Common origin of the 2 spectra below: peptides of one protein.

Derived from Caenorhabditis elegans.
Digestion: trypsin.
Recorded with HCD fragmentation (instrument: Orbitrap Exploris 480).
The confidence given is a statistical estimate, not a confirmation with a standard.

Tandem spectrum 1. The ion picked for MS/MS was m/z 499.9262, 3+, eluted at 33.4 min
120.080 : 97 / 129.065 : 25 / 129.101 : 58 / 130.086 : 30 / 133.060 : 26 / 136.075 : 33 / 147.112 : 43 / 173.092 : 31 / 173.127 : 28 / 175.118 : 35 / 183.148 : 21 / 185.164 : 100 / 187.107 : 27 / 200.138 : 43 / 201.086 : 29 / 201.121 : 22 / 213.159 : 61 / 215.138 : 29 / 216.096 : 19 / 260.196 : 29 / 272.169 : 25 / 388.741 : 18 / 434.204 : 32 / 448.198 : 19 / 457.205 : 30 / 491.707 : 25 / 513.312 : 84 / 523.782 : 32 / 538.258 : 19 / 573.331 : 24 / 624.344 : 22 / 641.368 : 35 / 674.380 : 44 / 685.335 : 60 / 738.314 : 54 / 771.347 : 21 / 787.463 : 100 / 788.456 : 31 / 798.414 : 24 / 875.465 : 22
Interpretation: AGPM(ox)LHSFQGALPR
Estimated confidence: near certain, 99%
Labelled peaks: 120.08 (immonium F), 129.07 (b2), 175.12 (y1), 272.17 (y2), 513.31 (y5), 624.34 (y6-NH3), 641.37 (y6), 875.47 (y8)

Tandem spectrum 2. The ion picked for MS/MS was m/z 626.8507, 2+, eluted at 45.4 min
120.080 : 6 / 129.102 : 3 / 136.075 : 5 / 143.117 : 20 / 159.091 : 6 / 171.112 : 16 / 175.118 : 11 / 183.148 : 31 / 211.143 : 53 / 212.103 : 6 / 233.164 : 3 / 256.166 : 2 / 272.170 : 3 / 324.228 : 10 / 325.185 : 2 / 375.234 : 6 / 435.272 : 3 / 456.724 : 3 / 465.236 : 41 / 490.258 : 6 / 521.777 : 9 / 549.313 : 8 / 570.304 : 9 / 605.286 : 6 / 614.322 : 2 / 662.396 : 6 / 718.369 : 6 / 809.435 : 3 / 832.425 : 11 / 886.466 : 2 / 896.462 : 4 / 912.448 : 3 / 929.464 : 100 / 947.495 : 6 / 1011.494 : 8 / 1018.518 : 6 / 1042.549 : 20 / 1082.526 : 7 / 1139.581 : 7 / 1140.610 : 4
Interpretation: LPLPNLDDTVR
Estimated confidence: near certain, 99%
Labelled peaks: 175.12 (y1), 183.15 (a2), 211.14 (b2), 212.10 (int PN), 324.23 (b3), 325.19 (int LPN), 375.23 (y3), 456.72 (y8-NH3(2+)), 465.24 (y8(2+)), 490.26 (y4), 521.78 (y9(2+)), 570.30 (y10(2+)), 605.29 (y5), 718.37 (y6), 929.46 (y8), 1042.55 (y9)

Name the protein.
carnitine O-palmitoyltransferase (cpt-1, Q9U2F2).

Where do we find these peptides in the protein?
AGPMLHSFQGALPR (161-174), LPLPNLDDTVR (175-185).

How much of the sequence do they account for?
Sequence coverage: 25/779 residues, 3%.